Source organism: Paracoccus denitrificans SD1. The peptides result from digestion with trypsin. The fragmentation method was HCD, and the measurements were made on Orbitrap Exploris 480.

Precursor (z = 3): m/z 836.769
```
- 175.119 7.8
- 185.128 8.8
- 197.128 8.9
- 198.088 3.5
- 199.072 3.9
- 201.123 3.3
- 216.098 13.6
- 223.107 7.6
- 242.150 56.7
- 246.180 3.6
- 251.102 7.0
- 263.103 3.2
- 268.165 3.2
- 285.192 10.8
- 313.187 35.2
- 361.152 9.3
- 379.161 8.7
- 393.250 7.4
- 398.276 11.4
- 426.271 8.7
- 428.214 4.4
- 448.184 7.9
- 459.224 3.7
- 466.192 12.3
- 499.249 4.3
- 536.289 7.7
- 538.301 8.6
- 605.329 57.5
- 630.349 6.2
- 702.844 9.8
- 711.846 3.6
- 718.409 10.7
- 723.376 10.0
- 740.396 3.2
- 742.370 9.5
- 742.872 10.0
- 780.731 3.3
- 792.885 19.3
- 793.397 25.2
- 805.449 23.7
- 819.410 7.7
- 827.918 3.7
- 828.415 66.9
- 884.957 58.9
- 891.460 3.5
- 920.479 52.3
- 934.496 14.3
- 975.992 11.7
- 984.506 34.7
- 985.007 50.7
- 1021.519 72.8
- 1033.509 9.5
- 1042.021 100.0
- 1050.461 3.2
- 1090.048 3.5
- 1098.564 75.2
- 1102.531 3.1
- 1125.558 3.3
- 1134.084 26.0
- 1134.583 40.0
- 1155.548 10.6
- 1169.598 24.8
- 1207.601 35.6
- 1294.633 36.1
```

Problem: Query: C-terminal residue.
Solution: R, that is, arginine.

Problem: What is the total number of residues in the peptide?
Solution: Length: 25 residues.

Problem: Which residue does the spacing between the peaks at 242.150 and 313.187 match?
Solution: Gap 71.037: alanine (A), residue mass 71.037.

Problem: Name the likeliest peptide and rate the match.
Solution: GIAALDQAIATATRPETGHGASFPR
Chance of being right: 99%
Competing matches: -

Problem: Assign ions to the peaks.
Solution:
y20^2+: 1042.021
y21^2+: 1098.564
y8: 828.415
y17^2+: 884.957
b3: 242.150
y18^2+: 920.479
y19^2+ isotope: 985.007
y22^2+ isotope: 1134.583
y12-NH3: 1294.633
b4: 313.187
y19^2+: 984.506
y22^2+: 1134.084
y23^2+: 1169.598
y15^2+: 792.885
int. GAS: 216.098
y19-NH3^2+: 975.992
a5: 398.276
a4: 285.192
y11: 1155.548
y14^2+ isotope: 742.872
b8-NH3: 723.376
y20-NH3^2+: 1033.509
y14^2+: 742.370
int. IA: 185.128
b5: 426.271
y1: 175.119
y16-H2O^2+: 819.410
int. ALDQ: 428.214
int. GAS-H2O: 198.088
y21-NH3^2+: 1090.048
y22-NH3^2+: 1125.558
b8: 740.396

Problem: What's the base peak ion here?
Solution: For m/z 1042.021, the assignment is y20^2+: the last 20 residues (DQAIATATRPETGHGASFPR), charge 2+.

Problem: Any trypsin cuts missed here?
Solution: The peptide contains none.